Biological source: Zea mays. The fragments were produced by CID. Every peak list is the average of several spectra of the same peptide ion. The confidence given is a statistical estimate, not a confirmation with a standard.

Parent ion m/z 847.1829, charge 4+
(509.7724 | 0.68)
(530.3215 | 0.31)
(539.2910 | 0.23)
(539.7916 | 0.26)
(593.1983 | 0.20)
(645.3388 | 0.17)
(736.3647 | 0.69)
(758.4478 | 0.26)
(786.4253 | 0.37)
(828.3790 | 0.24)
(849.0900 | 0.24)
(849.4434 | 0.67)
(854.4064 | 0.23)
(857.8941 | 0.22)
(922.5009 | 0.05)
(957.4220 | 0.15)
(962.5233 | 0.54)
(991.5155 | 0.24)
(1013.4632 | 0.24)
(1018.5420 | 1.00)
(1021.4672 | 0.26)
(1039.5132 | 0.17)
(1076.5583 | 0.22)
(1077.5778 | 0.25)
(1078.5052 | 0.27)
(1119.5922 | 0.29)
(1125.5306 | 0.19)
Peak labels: 509.7724 -> y9²⁺ | 530.3215 -> y5 | 645.3388 -> y6 | 736.3647 -> b8 | 786.4253 -> y14²⁺ | 849.4434 -> b9 | 962.5233 -> b10 | 1018.5420 -> y9 | 1076.5583 -> b11 | 1077.5778 -> b11+i | 1119.5922 -> y10 | 1125.5306 -> b21-NH3²⁺
Possible identities:
1. VQAHAASAILNFSENC(+57.02)TPEILTPYLDGIVNK - highly likely
Elemental formula: C150H237N39O48S | Explained intensity: 62% | Bond coverage: 9 of 30